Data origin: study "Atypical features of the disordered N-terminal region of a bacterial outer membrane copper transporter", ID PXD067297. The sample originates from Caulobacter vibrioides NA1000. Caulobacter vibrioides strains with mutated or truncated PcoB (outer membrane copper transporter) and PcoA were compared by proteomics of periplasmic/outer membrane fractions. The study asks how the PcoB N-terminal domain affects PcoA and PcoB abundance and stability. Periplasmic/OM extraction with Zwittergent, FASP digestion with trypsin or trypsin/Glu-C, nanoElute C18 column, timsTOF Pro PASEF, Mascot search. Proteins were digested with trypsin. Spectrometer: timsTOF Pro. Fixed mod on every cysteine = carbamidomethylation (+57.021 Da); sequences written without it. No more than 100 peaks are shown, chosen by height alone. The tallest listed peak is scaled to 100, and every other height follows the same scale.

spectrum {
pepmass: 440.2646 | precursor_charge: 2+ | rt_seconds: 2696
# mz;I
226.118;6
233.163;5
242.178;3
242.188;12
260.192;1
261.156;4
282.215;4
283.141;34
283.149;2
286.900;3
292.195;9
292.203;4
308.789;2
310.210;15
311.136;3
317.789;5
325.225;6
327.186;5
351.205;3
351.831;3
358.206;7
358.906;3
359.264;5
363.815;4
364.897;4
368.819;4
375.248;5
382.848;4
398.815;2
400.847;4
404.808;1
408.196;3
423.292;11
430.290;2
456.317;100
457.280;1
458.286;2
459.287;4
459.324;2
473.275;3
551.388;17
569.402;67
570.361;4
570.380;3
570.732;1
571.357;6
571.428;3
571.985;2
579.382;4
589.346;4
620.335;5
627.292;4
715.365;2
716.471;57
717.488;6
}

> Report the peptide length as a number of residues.
7 residues long.

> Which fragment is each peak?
{"260.192": "y2", "359.264": "y3", "456.317": "y4", "569.402": "y5", "716.471": "y6", "311.136": "b2", "620.335": "b5", "242.188": "y2-H2O", "283.141": "a2", "310.210": "LPV internal", "423.292": "LPVL internal", "457.280": "FLPV internal"}

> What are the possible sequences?
YFLPVLK - high, 90%

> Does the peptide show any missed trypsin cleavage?
No missed cleavages.